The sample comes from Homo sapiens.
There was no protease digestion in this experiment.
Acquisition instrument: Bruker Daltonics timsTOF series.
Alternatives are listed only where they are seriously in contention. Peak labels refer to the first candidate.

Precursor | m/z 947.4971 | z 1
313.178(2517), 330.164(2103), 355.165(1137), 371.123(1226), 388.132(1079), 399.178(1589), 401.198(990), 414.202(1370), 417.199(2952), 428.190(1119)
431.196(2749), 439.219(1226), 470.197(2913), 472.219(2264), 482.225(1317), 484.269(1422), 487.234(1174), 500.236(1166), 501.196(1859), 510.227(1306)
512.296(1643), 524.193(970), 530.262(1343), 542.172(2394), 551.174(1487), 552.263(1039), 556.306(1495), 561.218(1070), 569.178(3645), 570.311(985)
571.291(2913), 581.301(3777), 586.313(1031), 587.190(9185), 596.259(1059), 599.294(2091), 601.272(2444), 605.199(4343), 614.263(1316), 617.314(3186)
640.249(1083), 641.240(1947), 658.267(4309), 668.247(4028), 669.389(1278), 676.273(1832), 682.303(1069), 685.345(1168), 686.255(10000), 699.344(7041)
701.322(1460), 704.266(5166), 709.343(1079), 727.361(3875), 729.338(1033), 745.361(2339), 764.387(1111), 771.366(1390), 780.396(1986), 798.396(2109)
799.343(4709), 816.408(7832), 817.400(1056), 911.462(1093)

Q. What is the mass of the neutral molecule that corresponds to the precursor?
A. 946.490 Da [(m/z − 1.00728) × 1].

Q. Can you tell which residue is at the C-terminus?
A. Leucine or isoleucine, L/I.

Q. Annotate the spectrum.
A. {"330.164": "b3 +TEV", "417.199": "b4 +S", "530.262": "b5 +L", "617.314": "b6 +S", "745.361": "b7 +Q", "816.408": "b8 +A", "401.198": "y4-NH3", "399.178": "b4-H2O", "599.294": "b6-H2O", "727.361": "b7-H2O", "798.396": "b8-H2O", "817.400": "b8 isotope"}

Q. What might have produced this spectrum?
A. TEVSLSQAL
Certainty: confident

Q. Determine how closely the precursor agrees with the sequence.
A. Error in ppm: -7.7 (calculated m/z 947.5044).